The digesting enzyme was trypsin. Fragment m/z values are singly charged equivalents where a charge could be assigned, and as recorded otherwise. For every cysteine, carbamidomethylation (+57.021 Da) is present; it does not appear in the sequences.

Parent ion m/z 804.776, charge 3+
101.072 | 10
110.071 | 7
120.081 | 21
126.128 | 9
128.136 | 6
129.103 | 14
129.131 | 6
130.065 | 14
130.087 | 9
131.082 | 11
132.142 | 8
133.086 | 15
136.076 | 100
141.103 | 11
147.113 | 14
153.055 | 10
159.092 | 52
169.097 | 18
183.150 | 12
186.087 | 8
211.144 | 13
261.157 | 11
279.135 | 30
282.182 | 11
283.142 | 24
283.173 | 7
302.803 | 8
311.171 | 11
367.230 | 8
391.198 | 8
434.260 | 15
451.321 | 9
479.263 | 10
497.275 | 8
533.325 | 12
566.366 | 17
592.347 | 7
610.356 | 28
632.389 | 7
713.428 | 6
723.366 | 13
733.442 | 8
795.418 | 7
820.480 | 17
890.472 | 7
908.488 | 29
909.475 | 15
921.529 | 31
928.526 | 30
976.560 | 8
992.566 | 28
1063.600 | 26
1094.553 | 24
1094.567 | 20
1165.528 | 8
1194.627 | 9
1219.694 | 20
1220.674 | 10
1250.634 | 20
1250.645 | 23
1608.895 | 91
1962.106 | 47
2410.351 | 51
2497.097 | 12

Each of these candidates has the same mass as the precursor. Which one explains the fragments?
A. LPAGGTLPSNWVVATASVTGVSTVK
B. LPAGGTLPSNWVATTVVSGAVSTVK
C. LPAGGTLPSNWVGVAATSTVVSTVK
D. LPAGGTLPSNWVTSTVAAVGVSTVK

Pick C, LPAGGTLPSNWVGVAATSTVVSTVK.

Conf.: 0.99
Peaks accounted for:
y1-H2O 129.103
y1-NH3 130.087
y1 147.113
imm(W) 159.092
a2 183.150
AGG internal 186.087
b2 211.144
b3 282.182
PAGG internal 283.142
y7++ 367.230
y4 434.260
b6-H2O 479.263
b6 497.275
y5 533.325
b7-H2O 592.347
b7 610.356
y7 733.442
y8 820.480
b10-H2O 890.472
b10 908.488
y9 921.529
y10 992.566
y11 1063.600
b11 1094.567
y13 1219.694
b13 1250.645